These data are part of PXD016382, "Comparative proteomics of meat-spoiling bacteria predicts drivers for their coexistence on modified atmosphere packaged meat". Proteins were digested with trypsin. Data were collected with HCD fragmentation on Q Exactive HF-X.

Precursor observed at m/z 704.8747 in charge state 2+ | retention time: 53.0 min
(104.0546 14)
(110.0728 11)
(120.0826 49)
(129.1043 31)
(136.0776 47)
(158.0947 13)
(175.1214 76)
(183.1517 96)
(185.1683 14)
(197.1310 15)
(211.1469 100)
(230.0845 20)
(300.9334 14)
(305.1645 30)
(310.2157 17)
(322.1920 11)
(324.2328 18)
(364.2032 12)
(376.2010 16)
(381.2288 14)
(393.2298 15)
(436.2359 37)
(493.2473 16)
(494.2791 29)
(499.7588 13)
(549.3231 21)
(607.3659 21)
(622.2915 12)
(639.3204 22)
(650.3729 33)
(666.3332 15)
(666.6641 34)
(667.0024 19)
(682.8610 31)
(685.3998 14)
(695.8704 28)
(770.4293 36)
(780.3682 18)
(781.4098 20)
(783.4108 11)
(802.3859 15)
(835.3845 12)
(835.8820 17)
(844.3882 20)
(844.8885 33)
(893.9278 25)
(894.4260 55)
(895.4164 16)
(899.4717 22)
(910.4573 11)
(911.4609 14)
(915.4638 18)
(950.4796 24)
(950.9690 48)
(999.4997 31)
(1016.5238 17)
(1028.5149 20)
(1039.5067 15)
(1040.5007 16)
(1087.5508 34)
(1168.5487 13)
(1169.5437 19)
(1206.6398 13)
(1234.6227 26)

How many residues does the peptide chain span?
It contains 11 residues.

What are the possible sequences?
1. [Gln->pyro-Glu]-QLREEYLTAFR	0.99

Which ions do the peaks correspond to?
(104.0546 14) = none
(110.0728 11) = none
(120.0826 49) = imm(F)
(129.1043 31) = none
(136.0776 47) = imm(Y)
(158.0947 13) = y1-NH3
(175.1214 76) = y1
(183.1517 96) = none
(185.1683 14) = none
(197.1310 15) = a2
(211.1469 100) = none
(230.0845 20) = none
(300.9334 14) = none
(305.1645 30) = y2-NH3
(310.2157 17) = none
(322.1920 11) = y2
(324.2328 18) = none
(364.2032 12) = b3-NH3
(376.2010 16) = y3-NH3
(381.2288 14) = b3
(393.2298 15) = y3
(436.2359 37) = none
(493.2473 16) = b4-NH3
(494.2791 29) = y4
(499.7588 13) = b8-H2O++
(549.3231 21) = none
(607.3659 21) = y5
(622.2915 12) = b5-NH3
(639.3204 22) = b5
(650.3729 33) = none
(666.3332 15) = none
(666.6641 34) = none
(667.0024 19) = none
(682.8610 31) = none
(685.3998 14) = none
(695.8704 28) = precursor-H2O++
(770.4293 36) = y6
(780.3682 18) = none
(781.4098 20) = none
(783.4108 11) = none
(802.3859 15) = b6
(835.3845 12) = none
(835.8820 17) = none
(844.3882 20) = none
(844.8885 33) = none
(893.9278 25) = none
(894.4260 55) = none
(895.4164 16) = none
(899.4717 22) = y7
(910.4573 11) = none
(911.4609 14) = none
(915.4638 18) = b7
(950.4796 24) = none
(950.9690 48) = none
(999.4997 31) = b8-NH3
(1016.5238 17) = b8
(1028.5149 20) = y8
(1039.5067 15) = none
(1040.5007 16) = none
(1087.5508 34) = b9
(1168.5487 13) = none
(1169.5437 19) = none
(1206.6398 13) = a10
(1234.6227 26) = b10

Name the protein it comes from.
UPF0291 protein RAK27_05765 (RAK27_05765, A0AAW9K454, Carnobacterium maltaromaticum), residues 32 to 42.

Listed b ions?
b3, b5, b6, b7, b8, b9 and b10.

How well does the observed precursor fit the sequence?
Error +14.3 ppm vs. calculated m/z 704.8646.